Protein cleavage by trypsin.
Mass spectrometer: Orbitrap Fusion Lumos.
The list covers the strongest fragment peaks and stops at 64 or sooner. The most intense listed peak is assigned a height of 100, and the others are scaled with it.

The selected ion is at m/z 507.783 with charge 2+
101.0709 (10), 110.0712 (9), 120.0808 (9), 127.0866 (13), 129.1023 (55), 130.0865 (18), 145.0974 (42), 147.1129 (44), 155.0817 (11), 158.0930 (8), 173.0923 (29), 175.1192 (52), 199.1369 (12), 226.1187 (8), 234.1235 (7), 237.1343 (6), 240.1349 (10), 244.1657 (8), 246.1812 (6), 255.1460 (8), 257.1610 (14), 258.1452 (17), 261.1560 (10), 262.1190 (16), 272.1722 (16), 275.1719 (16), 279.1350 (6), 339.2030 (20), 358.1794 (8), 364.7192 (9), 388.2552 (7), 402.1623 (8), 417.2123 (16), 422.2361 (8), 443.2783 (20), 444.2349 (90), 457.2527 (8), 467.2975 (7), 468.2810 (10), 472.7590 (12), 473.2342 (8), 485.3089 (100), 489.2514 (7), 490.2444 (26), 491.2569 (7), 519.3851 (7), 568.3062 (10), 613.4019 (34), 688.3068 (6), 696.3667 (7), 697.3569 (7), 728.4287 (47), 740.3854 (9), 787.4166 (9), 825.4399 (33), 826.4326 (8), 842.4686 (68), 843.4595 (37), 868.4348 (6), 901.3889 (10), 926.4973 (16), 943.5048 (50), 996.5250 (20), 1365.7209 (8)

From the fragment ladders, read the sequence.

Precursor m/z 507.783 at 2+ works out to 1013.551 Da neutral mass.

Start at 19.018 (water plus a proton) and follow the y series from the C-terminus:
y1 147.1129: +128.0951 = K
y2 275.1719: +128.0590 = Q
y3 388.2552: +113.0833 = L/I
y4 485.3089: +97.0537 = P
y5 613.4019: +128.0930 = K
y6 728.4287: +115.0268 = D
y7 842.4686: +114.0399 = N
The gap from the last y ion to the whole peptide (MH+) is 172.09, which corresponds to perhaps A + T (order unknown)

The b ions, taken from the N-terminus, build up from a proton (1.007):
b2 173.0923: +172.0850 = perhaps A + T (order unknown)
b4 402.1623: +229.0700 = perhaps D + N (order unknown)
b(n) 740.3854: +338.2231 = residues left unassigned
Last b -> MH+ - H2O (whole peptide): 256.16 = perhaps K + Q (order unknown)

Result: [172.0850 Da]NDKPLQK, incomplete where a mass is shown. Read L as L or I.

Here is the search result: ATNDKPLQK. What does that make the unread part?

Gap 172.0850 -> AT (172.085)
Peptide mass: 1013.551 Da (calculated).

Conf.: 99%
Peak assignments: 101.0709 is Imm-Q, 129.1023 is y1-H2O, 130.0865 is y1-NH3, 145.0974 is a2, 147.1129 is y1, 155.0817 is b2-H2O, 173.0923 is b2, 257.1610 is y2-H2O, 258.1452 is y2-NH3, 275.1719 is y2, 339.2030 is internal PLQ, 364.7192 is y6++, 388.2552 is y3, 402.1623 is b4, 467.2975 is y4-H2O, 468.2810 is y4-NH3, 485.3089 is y4, 613.4019 is y5, 728.4287 is y6, 740.3854 is b7, 825.4399 is y7-NH3, 842.4686 is y7, 926.4973 is y8-NH3